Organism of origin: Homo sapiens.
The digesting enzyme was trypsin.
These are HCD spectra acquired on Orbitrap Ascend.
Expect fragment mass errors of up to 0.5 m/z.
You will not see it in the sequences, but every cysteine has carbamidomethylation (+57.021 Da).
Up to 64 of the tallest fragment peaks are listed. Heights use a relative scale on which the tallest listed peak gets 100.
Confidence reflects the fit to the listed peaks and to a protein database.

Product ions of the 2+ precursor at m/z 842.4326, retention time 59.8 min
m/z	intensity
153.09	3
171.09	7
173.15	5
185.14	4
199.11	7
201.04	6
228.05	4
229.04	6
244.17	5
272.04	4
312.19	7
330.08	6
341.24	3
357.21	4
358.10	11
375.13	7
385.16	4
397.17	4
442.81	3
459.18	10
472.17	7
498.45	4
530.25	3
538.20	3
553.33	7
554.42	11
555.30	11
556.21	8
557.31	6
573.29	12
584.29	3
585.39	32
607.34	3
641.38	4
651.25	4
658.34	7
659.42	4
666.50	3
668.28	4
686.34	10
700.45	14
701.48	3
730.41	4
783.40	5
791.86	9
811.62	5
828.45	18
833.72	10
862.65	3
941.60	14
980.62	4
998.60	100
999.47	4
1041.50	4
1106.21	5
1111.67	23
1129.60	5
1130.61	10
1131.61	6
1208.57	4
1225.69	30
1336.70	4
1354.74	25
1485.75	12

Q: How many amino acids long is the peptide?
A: 15 residues long.

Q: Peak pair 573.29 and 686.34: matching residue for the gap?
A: Subtraction gives 113.05, which matches the residue mass of leucine or isoleucine (L/I) (113.08).

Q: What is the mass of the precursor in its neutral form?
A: Subtract 1.00728 from the m/z and multiply the result by 2: 1682.851 Da.

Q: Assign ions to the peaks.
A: a2 = 171.09, y1 = 185.14, b2 = 199.11, y2 = 272.04, b3-H2O = 312.19, b3 = 330.08, y3 = 385.16, b4 = 459.18, y4 = 498.45, b5-H2O = 555.30, b5 = 573.29, y5 = 585.39, a6 = 658.34, b6-H2O = 668.28, b6 = 686.34, y6 = 700.45, y6 isotope = 701.48, y14++ = 791.86, y7 = 828.45, precursor-H2O++ = 833.72, y8 = 941.60, y9-H2O = 980.62, y9 = 998.60, y9 isotope = 999.47, y10 = 1111.67, y11 = 1225.69, y12-H2O = 1336.70, y12 = 1354.74, y13 = 1485.75

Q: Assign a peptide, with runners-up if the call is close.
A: TPMENIGLQDSLLSR[Label:13C(6)15N(4)]
Certainty: 99%